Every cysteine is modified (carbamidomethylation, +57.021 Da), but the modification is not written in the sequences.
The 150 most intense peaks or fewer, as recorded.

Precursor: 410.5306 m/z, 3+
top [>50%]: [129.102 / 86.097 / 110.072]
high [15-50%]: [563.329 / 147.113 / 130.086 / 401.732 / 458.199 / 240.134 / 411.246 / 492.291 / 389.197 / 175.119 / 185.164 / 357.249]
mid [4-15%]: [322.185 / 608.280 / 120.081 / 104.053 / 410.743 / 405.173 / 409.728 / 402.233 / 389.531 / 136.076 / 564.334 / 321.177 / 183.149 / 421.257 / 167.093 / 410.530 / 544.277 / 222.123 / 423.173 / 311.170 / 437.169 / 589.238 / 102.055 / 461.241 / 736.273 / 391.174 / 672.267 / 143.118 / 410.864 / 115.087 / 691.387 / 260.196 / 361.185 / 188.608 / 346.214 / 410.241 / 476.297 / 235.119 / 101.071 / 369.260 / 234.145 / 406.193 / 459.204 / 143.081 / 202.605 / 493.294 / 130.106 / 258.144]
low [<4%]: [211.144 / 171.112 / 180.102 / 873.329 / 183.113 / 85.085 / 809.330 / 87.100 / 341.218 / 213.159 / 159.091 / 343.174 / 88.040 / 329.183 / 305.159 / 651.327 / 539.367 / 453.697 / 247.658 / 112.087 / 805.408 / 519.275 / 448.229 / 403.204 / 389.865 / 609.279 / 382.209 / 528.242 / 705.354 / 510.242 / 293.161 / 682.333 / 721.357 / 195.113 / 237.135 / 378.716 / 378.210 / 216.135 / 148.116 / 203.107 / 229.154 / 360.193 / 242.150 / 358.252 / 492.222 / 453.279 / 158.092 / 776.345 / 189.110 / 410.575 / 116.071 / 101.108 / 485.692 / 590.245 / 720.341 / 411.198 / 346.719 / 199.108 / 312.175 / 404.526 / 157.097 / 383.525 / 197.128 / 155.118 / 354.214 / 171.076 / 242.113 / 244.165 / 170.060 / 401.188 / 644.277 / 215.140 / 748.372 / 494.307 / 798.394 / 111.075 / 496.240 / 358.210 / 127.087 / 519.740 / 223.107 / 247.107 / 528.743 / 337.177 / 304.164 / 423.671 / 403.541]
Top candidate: no reliable match
Observed mass: 1228.570 Da

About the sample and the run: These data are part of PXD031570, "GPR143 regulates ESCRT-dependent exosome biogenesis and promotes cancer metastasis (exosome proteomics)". Organism of origin: Homo sapiens. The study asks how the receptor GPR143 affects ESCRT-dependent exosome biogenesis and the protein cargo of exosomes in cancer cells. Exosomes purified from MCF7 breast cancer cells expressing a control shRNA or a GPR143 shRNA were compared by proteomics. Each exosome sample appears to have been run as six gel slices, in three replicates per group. Sample conditions: strain: MCF7; material: exosomes. The experiment used Q Exactive as its mass spectrometer.